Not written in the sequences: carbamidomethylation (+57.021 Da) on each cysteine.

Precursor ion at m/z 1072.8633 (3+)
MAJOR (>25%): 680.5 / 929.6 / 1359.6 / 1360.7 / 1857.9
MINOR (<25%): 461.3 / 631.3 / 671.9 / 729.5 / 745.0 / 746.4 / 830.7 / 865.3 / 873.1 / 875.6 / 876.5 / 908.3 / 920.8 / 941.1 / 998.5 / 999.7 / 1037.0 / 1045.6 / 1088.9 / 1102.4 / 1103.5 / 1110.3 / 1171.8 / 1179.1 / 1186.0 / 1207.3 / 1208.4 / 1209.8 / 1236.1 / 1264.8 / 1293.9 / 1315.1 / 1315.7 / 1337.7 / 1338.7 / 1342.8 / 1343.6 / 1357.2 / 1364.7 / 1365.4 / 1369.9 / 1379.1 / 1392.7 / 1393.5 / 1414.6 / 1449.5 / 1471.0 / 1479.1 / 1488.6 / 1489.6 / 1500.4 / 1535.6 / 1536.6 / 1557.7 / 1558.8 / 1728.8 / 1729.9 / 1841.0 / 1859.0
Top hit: YLIVVTDGHPLEGYK[Carbamyl]EPCGGLEDAVNEAK (highly likely)
Formula: C141H218N36O48S; Monoisotopic mass: 3215.5445 Da; Precursor mass error: +7.3 ppm; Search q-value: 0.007; Taxon: Homo sapiens
Peak labels: 461.3: y4 or a4, 631.3: y6, 680.5: y13++, 745.0: y14++, 746.4: y7, 865.3: b15++, 875.6: y8, 876.5: y8 M+1, 929.6: b16++, 998.5: b9, 999.7: b9 M+1, 1045.6: y10, 1102.4: y11, 1103.5: y11 M+1, 1171.8: b21++, 1207.3: y22++, 1236.1: b22++, 1264.8: y23++, 1293.9: b23++, 1315.1: y24++, 1337.7: b12, 1338.7: b12 M+1, 1359.6: y13, 1360.7: y13 M+1, 1364.7: y25++, 1369.9: b25-H2O++, 1379.1: b25++, 1414.6: y26++, 1471.0: y27++, 1488.6: y14, 1489.6: y14 M+1, 1500.4: b27++, 1535.6: b28++, 1557.7: b14, 1558.8: b14 M+1, 1728.8: b15, 1729.9: b15 M+1, 1857.9: b16, 1859.0: b16 M+1

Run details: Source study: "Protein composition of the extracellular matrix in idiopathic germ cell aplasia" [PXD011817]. The sample analysed here came from Homo sapiens. Conditions of this sample: material: testis decellularized extracellular matrix; clinical group: idiopathic non-obstructive azoospermia; extract: urea/thiourea/CHAPS/Zwittergent solubilized ECM proteins, tryptic FASP digest. Proteolysis was carried out with trypsin. Instrument of acquisition: LTQ Orbitrap. Low-resolution MS/MS; allow 0.5 m/z on fragment masses.